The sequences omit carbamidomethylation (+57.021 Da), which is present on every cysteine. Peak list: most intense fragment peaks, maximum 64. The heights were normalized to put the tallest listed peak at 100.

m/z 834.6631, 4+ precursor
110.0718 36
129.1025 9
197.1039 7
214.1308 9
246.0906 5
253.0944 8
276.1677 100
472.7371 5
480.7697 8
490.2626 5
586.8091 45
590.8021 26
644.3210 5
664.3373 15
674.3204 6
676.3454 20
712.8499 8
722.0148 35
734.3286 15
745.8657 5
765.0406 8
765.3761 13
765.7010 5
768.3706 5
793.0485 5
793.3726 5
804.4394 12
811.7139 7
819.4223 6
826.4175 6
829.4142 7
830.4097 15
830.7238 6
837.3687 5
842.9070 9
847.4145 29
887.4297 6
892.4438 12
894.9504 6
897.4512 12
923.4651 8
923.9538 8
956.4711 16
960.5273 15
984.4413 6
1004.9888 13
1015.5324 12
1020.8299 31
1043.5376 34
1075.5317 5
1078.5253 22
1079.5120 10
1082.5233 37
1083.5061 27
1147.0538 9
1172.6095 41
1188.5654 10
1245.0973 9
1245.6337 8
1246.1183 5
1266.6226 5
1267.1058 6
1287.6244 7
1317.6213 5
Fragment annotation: 110.0718 imm H, 197.1039 b2-NH3, 214.1308 b2, 253.0944 internal HD, 276.1677 y2, 472.7371 b8++, 480.7697 y8++, 490.2626 y4, 586.8091 y10++, 590.8021 b10++, 644.3210 y11++, 664.3373 b11++, 676.3454 y5, 712.8499 y12++, 722.0148 b18+++, 734.3286 b6, 745.8657 b12++, 765.0406 y19+++, 765.3761 b13-H2O++, 768.3706 y13-NH3++, 804.4394 y6, 811.7139 b21+++, 819.4223 a7, 826.4175 y14++, 829.4142 b7-H2O, 830.4097 y21+++, 842.9070 b14++, 847.4145 b7, 887.4297 b23+++, 892.4438 b15++, 894.9504 y15++, 923.4651 y16++, 956.4711 b16++, 960.5273 y8, 1004.9888 y17++, 1020.8299 b26+++, 1043.5376 b9, 1078.5253 y18++, 1082.5233 b18++, 1147.0538 y19++, 1172.6095 y10, 1188.5654 b20++, 1245.0973 y21++, 1287.6244 y11
Best match: GRPEYMIPVHFYGHVQHDPDGVKWVDTR
Certainty: very strong, 99%
Elemental formula: C152H219N43O41S
Theoretical neutral mass: 3334.6094 Da
Error: +4.2 ppm
Share of listed intensity explained: 83%
Backbone bonds with an ion: 20 of 27
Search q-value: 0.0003
Species: Pogona vitticeps
Observed mass: 3334.623 Da

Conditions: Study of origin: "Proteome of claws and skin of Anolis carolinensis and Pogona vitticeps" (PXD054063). The study covers Anolis carolinensis and Pogona vitticeps. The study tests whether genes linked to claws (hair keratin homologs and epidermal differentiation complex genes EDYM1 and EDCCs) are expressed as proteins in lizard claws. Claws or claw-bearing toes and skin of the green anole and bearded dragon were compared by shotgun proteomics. Experimental condition: material: back skin. enzyme=trypsin. Instrument: Orbitrap Exploris 480, HCD.